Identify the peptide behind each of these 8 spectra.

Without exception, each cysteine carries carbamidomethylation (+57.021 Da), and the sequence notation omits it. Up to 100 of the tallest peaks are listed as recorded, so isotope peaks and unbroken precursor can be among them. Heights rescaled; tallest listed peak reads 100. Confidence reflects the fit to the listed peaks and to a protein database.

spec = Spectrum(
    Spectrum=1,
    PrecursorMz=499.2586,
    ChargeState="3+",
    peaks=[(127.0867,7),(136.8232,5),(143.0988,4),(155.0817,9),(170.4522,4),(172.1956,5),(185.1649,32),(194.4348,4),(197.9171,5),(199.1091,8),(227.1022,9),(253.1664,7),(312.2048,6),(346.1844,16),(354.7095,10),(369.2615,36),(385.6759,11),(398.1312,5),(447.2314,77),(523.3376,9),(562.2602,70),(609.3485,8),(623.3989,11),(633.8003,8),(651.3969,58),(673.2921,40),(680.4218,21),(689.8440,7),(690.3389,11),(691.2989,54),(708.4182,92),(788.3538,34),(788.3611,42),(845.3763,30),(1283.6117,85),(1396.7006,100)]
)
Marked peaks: y3 346.1844 | y4 447.2314 | y5 562.2602 | y6 691.2989 | y7 788.3538 | y8 845.3763 | y12 1283.6117 | y13 1396.7006 | b3 369.2615 | b5 523.3376 | b6 651.3969 | b7 708.4182 | b7^2 354.7095 | y6-H2O 673.2921 | y7-H2O^2 385.6759 | y12-NH3^2 633.8003 | y13-H2O^2 689.8440 | y13-NH3^2 690.3389 | b5-H2O^2 253.1664 | a2 185.1649 | a6 623.3989 | a7 680.4218 | PG-CO internal 127.0867 | PG internal 155.0817 | PE-CO internal 199.1091 | PE internal 227.1022
Best candidate: VLRPGQGPEDTGNR (secure)
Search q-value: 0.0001

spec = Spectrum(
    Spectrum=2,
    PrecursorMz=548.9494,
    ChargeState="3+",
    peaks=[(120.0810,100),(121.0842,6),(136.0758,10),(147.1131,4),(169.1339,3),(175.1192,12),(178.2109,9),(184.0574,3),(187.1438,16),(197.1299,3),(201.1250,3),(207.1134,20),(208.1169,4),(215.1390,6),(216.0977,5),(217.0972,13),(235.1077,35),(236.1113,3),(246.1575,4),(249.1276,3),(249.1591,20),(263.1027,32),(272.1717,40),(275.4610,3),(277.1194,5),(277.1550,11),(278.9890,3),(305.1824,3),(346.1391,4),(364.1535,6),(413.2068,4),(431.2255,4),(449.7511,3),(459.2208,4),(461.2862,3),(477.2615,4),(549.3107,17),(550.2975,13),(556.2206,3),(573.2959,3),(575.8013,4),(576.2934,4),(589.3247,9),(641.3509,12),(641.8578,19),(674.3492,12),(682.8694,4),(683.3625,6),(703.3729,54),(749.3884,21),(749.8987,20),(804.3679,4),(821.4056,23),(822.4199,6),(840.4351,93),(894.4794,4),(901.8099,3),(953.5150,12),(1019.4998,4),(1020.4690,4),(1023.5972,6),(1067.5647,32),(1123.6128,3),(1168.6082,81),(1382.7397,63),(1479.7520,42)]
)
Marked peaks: y1 175.1192 | y2 246.1575 | y5 589.3247 | y6 703.3729 | y7 840.4351 | y8 953.5150 | y8^2 477.2615 | y9 1067.5647 | y10 1168.6082 | y11^2 641.3509 | y12 1382.7397 | y13^2 749.3884 | b2 263.1027 | b3 364.1535 | y7-H2O 822.4199 | y10-H2O^2 575.8013 | y10-NH3^2 576.2934 | y12-H2O^2 682.8694 | y12-NH3^2 683.3625 | y13-H2O 1479.7520 | b3-H2O 346.1391 | b4-H2O 459.2208 | a2 235.1077 | TL-CO internal 187.1438 | TL-H2O internal 197.1299 | TL internal 215.1390 | TN internal 216.0977 | imm(F) 120.0810 | imm(F)+i 121.0842 | a2+i 236.1113 | y11^2+i 641.8578
Best candidate: FDTLTNLHNETLAR (secure)
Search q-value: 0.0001

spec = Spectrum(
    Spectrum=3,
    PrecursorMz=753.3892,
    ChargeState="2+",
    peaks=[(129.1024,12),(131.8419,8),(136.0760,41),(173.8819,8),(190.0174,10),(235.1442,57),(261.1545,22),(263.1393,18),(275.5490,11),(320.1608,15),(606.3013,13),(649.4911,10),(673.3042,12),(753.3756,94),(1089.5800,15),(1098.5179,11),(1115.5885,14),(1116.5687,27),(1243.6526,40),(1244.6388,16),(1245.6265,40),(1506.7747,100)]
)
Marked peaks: y2 261.1545 | y10 1115.5885 | y12 1243.6526 | b2 263.1393 | b3 320.1608 | b12 1245.6265 | y1-H2O 129.1024 | a2 235.1442 | imm(Y) 136.0760
Best candidate: VYGATGDRSPLQNK (probable)
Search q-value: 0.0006

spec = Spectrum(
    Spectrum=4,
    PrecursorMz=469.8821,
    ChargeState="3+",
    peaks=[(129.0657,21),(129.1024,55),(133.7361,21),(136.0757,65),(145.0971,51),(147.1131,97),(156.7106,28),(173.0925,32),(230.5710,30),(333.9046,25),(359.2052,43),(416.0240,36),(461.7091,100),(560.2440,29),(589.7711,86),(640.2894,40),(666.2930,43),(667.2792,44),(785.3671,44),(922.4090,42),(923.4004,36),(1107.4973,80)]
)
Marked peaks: y1 147.1131 | y7 922.4090 | y7^2 461.7091 | y9 1107.4973 | y10^2 589.7711 | y11^2 640.2894 | b2 129.0657 | y1-H2O 129.1024 | AT-CO internal 145.0971 | AT internal 173.0925 | imm(Y) 136.0757
Best candidate: GATANAHNTEYMK (probable)
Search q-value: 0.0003

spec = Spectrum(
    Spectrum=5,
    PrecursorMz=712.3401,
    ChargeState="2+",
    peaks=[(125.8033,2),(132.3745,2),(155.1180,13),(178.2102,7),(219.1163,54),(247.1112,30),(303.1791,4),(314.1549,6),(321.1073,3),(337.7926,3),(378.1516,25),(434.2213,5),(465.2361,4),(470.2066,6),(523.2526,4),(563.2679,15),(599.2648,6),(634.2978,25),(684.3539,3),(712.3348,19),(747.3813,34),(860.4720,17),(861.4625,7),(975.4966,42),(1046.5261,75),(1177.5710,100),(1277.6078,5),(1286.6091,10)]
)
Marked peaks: y3 303.1791 | y4 434.2213 | y5 563.2679 | y6 634.2978 | y7 747.3813 | y8 860.4720 | y9 975.4966 | y10 1046.5261 | y11 1177.5710 | b2 247.1112 | b3 378.1516 | b3-CH4SO 314.1549 | a2 219.1163
Best candidate: M[Oxidation]VMADLLAEMAGR (secure)
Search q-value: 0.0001

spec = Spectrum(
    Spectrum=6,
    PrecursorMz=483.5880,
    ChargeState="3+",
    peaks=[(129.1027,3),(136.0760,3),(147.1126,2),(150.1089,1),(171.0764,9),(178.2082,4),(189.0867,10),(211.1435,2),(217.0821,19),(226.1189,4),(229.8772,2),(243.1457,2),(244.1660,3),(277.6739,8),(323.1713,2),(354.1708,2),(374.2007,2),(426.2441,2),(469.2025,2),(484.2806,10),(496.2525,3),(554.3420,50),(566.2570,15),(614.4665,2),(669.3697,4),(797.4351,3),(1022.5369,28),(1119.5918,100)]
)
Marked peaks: y1 147.1126 | y2 244.1660 | y5 554.3420 | y5^2 277.6739 | y6 669.3697 | y7 797.4351 | y9 1022.5369 | y10 1119.5918 | b2 217.0821 | y1-H2O 129.1027 | a2 189.0867 | LP internal 211.1435 | PQ internal 226.1189 | PPQ internal 323.1713 | PQQD internal 469.2025 | PPQQD internal 566.2570
Best candidate: TDLPPQQDPGRPK (secure)
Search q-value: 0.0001

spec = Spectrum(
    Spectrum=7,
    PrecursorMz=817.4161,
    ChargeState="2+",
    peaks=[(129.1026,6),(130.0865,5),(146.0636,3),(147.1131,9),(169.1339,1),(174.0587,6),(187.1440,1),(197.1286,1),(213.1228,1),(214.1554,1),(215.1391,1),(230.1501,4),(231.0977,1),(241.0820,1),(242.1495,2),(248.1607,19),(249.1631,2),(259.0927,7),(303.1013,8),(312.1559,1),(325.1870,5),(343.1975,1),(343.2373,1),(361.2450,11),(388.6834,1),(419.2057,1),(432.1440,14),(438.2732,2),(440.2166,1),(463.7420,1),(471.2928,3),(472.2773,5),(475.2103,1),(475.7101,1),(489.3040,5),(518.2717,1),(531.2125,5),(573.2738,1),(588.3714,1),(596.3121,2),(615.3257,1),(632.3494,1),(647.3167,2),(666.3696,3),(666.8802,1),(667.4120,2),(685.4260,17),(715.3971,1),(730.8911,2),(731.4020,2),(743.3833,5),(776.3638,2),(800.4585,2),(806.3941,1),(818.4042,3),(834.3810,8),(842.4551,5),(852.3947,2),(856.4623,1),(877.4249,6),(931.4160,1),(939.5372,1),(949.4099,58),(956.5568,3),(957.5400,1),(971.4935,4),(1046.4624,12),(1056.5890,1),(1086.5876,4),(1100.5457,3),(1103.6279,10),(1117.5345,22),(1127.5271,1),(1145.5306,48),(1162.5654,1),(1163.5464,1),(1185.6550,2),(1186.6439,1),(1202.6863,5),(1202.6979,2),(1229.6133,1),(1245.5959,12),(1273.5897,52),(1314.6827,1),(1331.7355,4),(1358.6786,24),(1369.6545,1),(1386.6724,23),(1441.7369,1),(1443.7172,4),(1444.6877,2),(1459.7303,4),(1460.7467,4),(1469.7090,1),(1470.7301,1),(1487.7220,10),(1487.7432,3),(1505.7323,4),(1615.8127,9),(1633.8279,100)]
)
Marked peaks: y1 147.1131 | y2 248.1607 | y3 361.2450 | y4 489.3040 | y5 588.3714 | y6 685.4260 | y7 800.4585 | y8 956.5568 | y9 1103.6279 | y10 1202.6863 | y11 1331.7355 | y11^2 666.3696 | y12^2 730.8911 | b1 174.0587 | b2 303.1013 | b3 432.1440 | b4 531.2125 | b6 834.3810 | b7 949.4099 | b7^2 475.2103 | b8 1046.4624 | b9 1145.5306 | b9^2 573.2738 | b10 1273.5897 | b11 1386.6724 | b12 1487.7220 | y1-H2O 129.1026 | y1-NH3 130.0865 | y2-H2O 230.1501 | y3-H2O 343.2373 | y4-H2O 471.2928 | y4-NH3 472.2773 | y6-H2O 667.4120 | y9-NH3 1086.5876 | y10-NH3 1185.6550 | b9-H2O 1127.5271 | b11-NH3 1369.6545 | b12-H2O 1469.7090 | a1 146.0636 | a9 1117.5345 | a10 1245.5959 | a11 1358.6786 | a12 1459.7303 | precursor 1633.8279 | PV-CO internal 169.1339 | LT-CO internal 187.1440 | PV internal 197.1286 | QL-CO internal 214.1554 | LT internal 215.1391 | EE-CO internal 231.0977 | EE-H2O internal 241.0820 | QL internal 242.1495 | EE internal 259.0927 | DPV internal 312.1559 | PVQ internal 325.1870 | QLT internal 343.1975 | FRD internal 419.2057 | PVQL internal 438.2732 | DPVQ internal 440.2166 | VFRD internal 518.2717 | y2+i 249.1631 | b7^2+i 475.7101
Best candidate: [Acetyl]-MEEVFRDPVQLTK (secure)
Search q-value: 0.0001

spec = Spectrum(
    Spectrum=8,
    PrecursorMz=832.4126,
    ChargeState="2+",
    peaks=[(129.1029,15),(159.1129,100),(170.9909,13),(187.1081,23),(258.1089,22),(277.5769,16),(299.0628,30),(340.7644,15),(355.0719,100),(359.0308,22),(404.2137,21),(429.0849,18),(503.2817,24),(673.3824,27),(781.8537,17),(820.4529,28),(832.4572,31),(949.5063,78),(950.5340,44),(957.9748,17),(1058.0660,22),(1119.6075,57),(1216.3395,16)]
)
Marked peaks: y4 404.2137 | y5 503.2817 | y7 673.3824 | y8 820.4529 | y9 949.5063 | y11 1119.6075 | b2 187.1081 | y1-H2O 129.1029 | a2 159.1129 | GEA internal 258.1089
Best candidate: SVGDGEAVEFAVVAGEK (probable)
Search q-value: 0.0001

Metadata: Species listed for the study: Spodoptera frugiperda and Trichoplusia ni. The peptides come from proteins digested with trypsin. Note that fragments of known charge are reported as if singly charged.